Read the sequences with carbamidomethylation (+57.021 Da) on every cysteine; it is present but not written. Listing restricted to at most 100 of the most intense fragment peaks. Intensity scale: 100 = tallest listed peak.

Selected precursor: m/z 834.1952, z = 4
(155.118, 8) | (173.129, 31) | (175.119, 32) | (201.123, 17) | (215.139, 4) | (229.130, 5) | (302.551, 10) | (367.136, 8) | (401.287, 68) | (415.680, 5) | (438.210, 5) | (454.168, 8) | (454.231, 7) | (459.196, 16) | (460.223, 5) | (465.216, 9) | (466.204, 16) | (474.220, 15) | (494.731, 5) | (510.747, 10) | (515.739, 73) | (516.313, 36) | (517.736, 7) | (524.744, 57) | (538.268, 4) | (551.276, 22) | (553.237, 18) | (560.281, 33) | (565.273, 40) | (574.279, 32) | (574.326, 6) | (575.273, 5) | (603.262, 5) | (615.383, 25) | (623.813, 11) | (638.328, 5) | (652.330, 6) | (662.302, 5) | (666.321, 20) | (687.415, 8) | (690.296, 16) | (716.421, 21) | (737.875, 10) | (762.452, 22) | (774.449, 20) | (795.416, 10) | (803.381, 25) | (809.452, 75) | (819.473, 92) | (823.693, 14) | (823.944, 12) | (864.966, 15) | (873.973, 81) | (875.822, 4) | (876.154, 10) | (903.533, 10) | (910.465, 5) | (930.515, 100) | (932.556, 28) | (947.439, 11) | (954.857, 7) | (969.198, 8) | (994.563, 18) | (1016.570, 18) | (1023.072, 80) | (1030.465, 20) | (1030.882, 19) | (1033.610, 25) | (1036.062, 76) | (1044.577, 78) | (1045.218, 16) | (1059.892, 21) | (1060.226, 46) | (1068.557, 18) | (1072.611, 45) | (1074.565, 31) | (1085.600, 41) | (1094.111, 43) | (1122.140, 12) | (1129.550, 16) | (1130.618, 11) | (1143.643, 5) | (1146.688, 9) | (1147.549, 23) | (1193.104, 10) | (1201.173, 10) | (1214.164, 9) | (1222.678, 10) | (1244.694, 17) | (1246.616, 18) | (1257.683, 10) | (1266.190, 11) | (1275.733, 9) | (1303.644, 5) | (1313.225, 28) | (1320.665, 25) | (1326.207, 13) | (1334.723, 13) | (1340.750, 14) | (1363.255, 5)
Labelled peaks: y1 +R at 175.119, y3 +LL at 401.287, y4 +D at 516.313, y5 +V at 615.383, y6 +F at 762.452, y7 +G at 819.473, y8 +L at 932.556, y9 +T at 1033.610, y10 +I at 1146.688, y11 +E at 1275.733, y12(2+) +R at 716.421, y14(2+) +GE at 809.452, y15(2+) +E at 873.973, y16(2+) +L at 930.515, y18(2+) +GK[Carbamyl] at 1044.577, y19(2+) +V at 1094.111, y20(2+) +V at 1143.643, y22(2+) +GT at 1222.678, y23(2+) +S at 1266.190, y24(2+) +H at 1334.723, y29(3+) at 1045.218, b2 +LS at 201.123, b7 at 666.321, b8 +H at 803.381, b10 +SG at 947.439, b10(2+) at 474.220, b11(2+) +T at 524.744, b12 +V at 1147.549, b12(2+) at 574.279, b13 +V at 1246.616, b13(2+) at 623.813, b14 +G at 1303.644, b14(2+) at 652.330, b15(2+) +K[Carbamyl] at 737.875, y9-17 at 1016.570, y15-18(2+) at 864.966, y18-17(2+) at 1036.062, y19-17(2+) at 1085.600, y22-17(2+) at 1214.164, y23-17(2+) at 1257.683, y24-17(2+) at 1326.207, b10-18(2+) at 465.216, b11-18 at 1030.465, b11-18(2+) at 515.739, b12-18(2+) at 565.273, b23-17(2+) at 1193.104, a2 at 173.129, a7 at 638.328, int IT at 215.139, int GK[Carbamyl] at 229.130, int GGDH at 367.136
Match: LSGGDHVHSGTVVGK[Carbamyl]LEGEREITLGFVDLLR [strong]
Chemical formula: C145H237N43O47
Intensity explained: 66%
Backbone bonds with an ion: 23 of 30
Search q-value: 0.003
Precursor neutral mass: 3332.752 Da
Order not fixed by the main ion series: L1-S2, G3-V7, G18-E19

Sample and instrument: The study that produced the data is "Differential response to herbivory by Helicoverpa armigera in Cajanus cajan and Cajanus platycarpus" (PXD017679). Organism: Cajanus cajan. The protease here was trypsin. Tandem mass spectra were obtained on Q Exactive HF.